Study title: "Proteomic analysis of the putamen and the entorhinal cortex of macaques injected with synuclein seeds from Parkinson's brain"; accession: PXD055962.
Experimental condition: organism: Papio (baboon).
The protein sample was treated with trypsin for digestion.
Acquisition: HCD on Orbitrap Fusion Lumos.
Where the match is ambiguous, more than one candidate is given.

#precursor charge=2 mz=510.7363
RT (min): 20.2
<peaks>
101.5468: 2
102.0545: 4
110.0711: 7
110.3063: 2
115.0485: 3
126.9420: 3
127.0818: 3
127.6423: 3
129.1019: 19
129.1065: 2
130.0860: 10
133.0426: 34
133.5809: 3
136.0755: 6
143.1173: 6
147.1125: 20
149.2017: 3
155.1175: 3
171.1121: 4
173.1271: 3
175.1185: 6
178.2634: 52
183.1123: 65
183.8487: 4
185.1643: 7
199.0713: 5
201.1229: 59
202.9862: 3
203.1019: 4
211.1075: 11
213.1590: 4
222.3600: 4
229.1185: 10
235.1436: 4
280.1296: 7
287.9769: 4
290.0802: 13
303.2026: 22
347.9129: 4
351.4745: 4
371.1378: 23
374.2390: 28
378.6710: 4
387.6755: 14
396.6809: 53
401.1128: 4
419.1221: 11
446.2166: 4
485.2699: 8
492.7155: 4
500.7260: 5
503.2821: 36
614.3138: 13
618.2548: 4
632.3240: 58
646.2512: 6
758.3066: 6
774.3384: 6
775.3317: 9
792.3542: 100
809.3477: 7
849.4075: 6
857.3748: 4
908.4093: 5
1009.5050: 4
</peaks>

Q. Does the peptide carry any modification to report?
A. Yes, as follows: carbamidomethylation on C3.

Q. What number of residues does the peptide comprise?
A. It contains 9 residues.

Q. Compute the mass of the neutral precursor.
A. Taking the proton mass 1.00728 off the m/z and then multiplying by 2 gives 1019.458 Da.

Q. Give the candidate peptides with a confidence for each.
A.
* EVC[+57.0215]EEAGVK (99%)

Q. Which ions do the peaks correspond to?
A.
792.3542 → y_7
201.1229 → a_2
632.3240 → y_6
396.6809 → y_7^2
503.2821 → y_5
133.0426 → imm(C(cam))
374.2390 → y_4
371.1378 → b_3-H2O
303.2026 → y_3
147.1125 → y_1
129.1019 → y_1-H2O
387.6755 → y_7-H2O^2
614.3138 → y_6-H2O
290.0802 → internal C[+57.0215]E
211.1075 → b_2-H2O
419.1221 → internal C[+57.0215]EE
130.0860 → y_1-NH3
229.1185 → b_2
775.3317 → y_7-NH3
485.2699 → y_5-H2O
774.3384 → y_7-H2O
446.2166 → y_8^2
401.1128 → internal C[+57.0215]EE-H2O
102.0545 → a_1

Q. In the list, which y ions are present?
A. y1, y3, y4, y5, y6, y7 and y8.

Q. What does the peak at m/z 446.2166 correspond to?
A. The identity of the m/z 446.2166 peak is y_8^2: the last 8 residues (VCEEAGVK), charge 2+.